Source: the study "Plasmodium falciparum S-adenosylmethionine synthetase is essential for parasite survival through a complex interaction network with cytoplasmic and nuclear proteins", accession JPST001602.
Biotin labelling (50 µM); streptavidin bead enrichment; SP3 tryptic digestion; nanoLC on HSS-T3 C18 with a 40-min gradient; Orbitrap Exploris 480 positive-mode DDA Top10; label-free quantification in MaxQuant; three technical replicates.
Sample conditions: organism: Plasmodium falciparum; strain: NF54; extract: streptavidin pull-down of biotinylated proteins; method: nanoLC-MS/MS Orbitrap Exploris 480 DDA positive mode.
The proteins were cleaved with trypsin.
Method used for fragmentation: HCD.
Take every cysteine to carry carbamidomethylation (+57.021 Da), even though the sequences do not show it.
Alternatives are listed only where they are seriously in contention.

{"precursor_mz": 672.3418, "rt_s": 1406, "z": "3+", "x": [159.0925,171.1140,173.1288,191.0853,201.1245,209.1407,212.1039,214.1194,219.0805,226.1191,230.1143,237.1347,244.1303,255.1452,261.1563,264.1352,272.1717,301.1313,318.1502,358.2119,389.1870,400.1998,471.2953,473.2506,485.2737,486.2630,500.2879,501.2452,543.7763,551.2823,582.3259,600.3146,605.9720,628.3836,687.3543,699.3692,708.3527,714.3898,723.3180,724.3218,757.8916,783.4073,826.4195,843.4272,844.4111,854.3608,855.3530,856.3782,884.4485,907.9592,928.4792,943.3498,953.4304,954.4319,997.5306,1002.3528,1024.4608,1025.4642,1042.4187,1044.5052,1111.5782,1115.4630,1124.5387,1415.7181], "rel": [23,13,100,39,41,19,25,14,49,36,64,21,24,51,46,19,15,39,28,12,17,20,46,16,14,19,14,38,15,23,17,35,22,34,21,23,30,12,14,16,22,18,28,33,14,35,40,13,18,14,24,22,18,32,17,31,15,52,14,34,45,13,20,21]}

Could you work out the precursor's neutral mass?
Take the m/z, subtract 1.00728, multiply what remains by 3, and you get 2014.004 Da.

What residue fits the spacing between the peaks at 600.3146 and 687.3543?
The separation is 87.0397, consistent with serine (S) at residue mass 87.0320.

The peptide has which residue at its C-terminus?
Residue: lysine (K).

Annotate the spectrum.
261.1563 -> y2, 471.2953 -> y4, 714.3898 -> y6, 843.4272 -> y7, 486.2630 -> y8^2, 543.7763 -> y9^2, 1415.7181 -> y12, 708.3527 -> y12^2, 757.8916 -> y13^2, 826.4195 -> y14^2, 551.2823 -> y14^3, 907.9592 -> y15^2, 201.1245 -> b2, 501.2452 -> b4, 600.3146 -> b5, 687.3543 -> b6, 1044.5052 -> b9, 244.1303 -> y2-17, 582.3259 -> y5-17, 173.1288 -> a2, 473.2506 -> a4, 400.1998 -> internal YHV

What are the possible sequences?
SLYHVSLEDKEDQPLNK
Match confidence: 99%